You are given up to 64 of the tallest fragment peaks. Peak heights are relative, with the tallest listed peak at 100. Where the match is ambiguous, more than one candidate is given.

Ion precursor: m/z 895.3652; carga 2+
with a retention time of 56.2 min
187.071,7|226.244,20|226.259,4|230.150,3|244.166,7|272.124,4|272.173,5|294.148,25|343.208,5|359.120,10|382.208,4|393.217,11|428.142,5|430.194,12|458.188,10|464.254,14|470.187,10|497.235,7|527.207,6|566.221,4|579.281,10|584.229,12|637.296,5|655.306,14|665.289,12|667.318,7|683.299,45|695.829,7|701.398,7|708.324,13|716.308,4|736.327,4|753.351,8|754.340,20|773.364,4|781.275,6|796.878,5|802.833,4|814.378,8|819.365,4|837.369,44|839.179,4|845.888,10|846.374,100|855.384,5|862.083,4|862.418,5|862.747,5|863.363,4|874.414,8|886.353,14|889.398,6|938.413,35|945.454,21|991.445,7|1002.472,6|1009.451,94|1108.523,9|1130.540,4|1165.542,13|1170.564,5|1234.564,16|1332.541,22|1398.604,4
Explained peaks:
ion	m/z
y2	294.148
y3	393.217
y4	464.254
y5	579.281
y6	708.324
y7	837.369
y8	938.413
y9	1009.451
y10	1108.523
y11	1165.542
y12	1332.541
y13++	716.308
b2	187.071
b4	359.120
b5	458.188
b8	781.275
y2-CH4SO	230.150
y7-CH4SO	773.364
y8-CH4SO	874.414
y9-CH4SO	945.454
y9-H2O	991.445
y12-H3PO4	1234.564
y13-H3PO4++	667.318
y14-H3PO4++	695.829
b6-H3PO4	527.207
b7-H3PO4	584.229
b8-H3PO4	683.299
b9-H3PO4	754.340
b10-H3PO4	855.384
b15-H3PO4	1398.604
a5	430.194
prec-H3PO4++	846.374
prec-CH4SO++	863.363
prec-H2O++	886.353
internal DGV	272.124
Putative IDs:
1. ADDGVS[+79.9663]GVATEEDAVM[+15.9949]K - confident
Monoisotopic mass: 1788.7125 Da
Precursor error: +1.9 ppm
Share of listed intensity explained: 77%
Backbone bonds with an ion: 13 of 16
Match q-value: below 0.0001

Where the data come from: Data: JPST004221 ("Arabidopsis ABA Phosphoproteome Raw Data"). Biological source: Arabidopsis thaliana. The sample: strain: Col-0; genotype: wild type; material: root; treatment: abscisic acid (ABA); dose: 50 µM; time: 0 min; extract: phosphopeptide enrichment (HAMMOC). Digestion was done with trypsin. The measurements used Q Exactive as the mass spectrometer and HCD for fragmentation.